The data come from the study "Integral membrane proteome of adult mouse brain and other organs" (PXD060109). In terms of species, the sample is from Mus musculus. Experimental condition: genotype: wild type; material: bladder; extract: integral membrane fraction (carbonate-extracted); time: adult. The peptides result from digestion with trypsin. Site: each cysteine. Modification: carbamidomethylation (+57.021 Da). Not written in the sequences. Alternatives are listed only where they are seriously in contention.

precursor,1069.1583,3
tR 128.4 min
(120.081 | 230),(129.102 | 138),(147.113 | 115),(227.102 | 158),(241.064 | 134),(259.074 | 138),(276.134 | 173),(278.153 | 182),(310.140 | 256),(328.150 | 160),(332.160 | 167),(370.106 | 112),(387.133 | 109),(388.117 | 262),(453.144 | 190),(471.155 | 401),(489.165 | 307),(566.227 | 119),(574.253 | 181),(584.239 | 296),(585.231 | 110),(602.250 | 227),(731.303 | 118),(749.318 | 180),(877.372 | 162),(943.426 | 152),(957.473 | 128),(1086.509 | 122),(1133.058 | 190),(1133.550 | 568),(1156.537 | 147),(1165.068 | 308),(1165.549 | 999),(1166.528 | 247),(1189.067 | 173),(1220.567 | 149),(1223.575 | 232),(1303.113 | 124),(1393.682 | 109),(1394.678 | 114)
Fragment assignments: none
Ranked matches: no reliable match